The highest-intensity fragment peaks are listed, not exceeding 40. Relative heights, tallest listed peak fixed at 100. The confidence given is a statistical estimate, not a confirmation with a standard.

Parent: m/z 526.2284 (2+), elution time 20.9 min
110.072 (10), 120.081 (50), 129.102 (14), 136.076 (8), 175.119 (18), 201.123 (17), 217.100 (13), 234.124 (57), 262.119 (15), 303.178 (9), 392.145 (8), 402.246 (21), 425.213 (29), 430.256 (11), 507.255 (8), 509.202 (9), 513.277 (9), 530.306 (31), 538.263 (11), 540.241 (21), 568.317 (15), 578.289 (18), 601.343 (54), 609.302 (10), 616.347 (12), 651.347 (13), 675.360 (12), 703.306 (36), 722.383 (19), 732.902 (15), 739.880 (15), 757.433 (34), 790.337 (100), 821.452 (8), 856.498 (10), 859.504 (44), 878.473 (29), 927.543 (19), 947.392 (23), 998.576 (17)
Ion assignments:
175.119: y1 +R
425.213: y3 +YS
540.241: y4 +D
703.306: y5 +Y
790.337: y6 +S
262.119: b2 +NF
234.124: a2
120.081: imm(F)
136.076: imm(Y)
Putative peptide: NFSYDYSR
Estimated confidence: 99%
Molecular formula: C47H62N12O16
Calculated mass: 1050.4407 Da
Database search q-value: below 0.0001
Protein: Carbamoyl phosphate synthase small chain (carA, F0RF20)
Position in protein: 89-96
Precursor neutral mass: 1050.442 Da
Order not fixed by the main ion series: N1-F2, Y6-S7
Probable co-eluting peptide: ISELHAAVGVAQVQR, charge 3, m/z 526.63; its peaks: b2 201.123, y2 303.178, y3 402.246, y4 530.306, y5 601.343, b6 651.347, b7 722.383, y7 757.433, b8 821.452, y8 856.498, b9 878.473, y9 927.543, y10 998.576

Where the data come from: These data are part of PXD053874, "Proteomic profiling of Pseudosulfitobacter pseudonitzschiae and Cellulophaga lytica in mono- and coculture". The study covers Cellulophaga lytica and Pseudosulfitobacter pseudonitzschiae. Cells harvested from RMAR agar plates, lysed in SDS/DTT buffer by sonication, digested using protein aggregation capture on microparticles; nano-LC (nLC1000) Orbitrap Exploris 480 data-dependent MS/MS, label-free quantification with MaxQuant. Enzymatic digestion was performed using trypsin. Which instrument and fragmentation? Orbitrap Exploris 480 and HCD.